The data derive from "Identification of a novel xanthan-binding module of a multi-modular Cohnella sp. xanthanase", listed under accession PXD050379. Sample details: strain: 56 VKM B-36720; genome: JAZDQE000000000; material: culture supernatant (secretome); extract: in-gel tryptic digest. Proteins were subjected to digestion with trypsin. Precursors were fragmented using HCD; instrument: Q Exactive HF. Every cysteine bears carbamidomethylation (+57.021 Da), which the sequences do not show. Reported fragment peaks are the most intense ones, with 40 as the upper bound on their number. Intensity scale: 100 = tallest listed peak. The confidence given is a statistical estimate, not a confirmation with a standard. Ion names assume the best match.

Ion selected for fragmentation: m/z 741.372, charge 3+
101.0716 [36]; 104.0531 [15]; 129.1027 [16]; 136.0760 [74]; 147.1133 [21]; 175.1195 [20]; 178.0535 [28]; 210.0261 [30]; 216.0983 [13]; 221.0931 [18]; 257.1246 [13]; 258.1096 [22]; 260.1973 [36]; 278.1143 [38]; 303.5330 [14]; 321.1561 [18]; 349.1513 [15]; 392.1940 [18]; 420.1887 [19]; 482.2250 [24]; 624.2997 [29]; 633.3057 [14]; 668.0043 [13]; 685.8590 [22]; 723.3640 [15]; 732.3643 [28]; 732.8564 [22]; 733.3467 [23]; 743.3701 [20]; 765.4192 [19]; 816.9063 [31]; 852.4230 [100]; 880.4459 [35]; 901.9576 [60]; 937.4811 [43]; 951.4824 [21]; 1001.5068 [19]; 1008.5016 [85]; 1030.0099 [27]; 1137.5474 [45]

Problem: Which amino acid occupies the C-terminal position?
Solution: Arginine, R.

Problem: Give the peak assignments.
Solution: 175.1195 = y1 +R; 685.8590 = y11++; 743.3701 = y12++ +D; 816.9063 = y13++ +F; 852.4230 = y14++ +A; 901.9576 = y15++ +V; 937.4811 = y16++ +A; 1001.5068 = y18++ +GA; 668.0043 = y18+++; 1030.0099 = y19++ +G; 221.0931 = b2 +YG; 278.1143 = b3 +G; 349.1513 = b4 +A; 420.1887 = b5 +A; 321.1561 = a4; 392.1940 = a5; 257.1246 = internal GGAA; 101.0716 = imm Q; 136.0760 = imm Y

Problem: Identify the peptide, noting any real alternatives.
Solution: YGGAAVAFDQIDKAPEERER (confident)
Apparently also in the isolation window: MSQEGADYQDVLK (2+, m/z 742.34): 147.1133 = y1; 260.1973 = y2; 765.4192 = y6; 880.4459 = y7; 951.4824 = y8; 1008.5016 = y9; 1137.5474 = y10